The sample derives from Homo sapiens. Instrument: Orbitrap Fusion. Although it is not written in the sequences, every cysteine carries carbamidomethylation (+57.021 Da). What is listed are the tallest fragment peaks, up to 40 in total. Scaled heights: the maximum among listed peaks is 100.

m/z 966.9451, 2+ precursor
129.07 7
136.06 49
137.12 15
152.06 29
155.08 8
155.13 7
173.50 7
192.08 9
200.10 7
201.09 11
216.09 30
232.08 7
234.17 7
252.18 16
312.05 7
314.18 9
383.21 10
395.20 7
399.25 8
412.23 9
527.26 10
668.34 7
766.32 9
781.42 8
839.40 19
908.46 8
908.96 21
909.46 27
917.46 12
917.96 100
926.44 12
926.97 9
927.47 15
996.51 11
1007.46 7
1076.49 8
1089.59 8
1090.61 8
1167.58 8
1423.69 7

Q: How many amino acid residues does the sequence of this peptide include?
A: Number of residues: 16.

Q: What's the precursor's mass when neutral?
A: First m/z − 1.00728, then × 2: 1931.876 Da.

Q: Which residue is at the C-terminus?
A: The residue is lysine (K).

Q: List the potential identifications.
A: R(+10)FS(ph)EGVLQSPSQDQEK(+8)
P(correct): 99%
Alternative assignments: nothing close

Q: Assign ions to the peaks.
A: 155.13 y1, 412.23 y3, 527.26 y4, 839.40 y7, 926.44 y8, 1167.58 y10, 314.18 b2, 766.32 b6, 1007.46 b8, 137.12 y1-H2O, 395.20 y3-NH3, 383.21 b3-H3PO4, 668.34 b6-H3PO4, 781.42 b7-H3PO4, 996.51 b9-H3PO4, 1076.49 b9-H2O, 1423.69 b13-H3PO4, 917.96 precursor-H3PO4²⁺

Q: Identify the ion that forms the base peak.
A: m/z 917.96 is assigned as precursor-H3PO4²⁺, that is, the whole peptide after loss of phosphoric acid.

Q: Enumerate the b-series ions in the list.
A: b2, b6 and b8.

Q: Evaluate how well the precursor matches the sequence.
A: Taking 966.9445 as the calculated m/z, the error equals +0.6 ppm.

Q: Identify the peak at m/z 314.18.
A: The identity of the m/z 314.18 peak is b2: the first 2 residues (RF), charge 1+.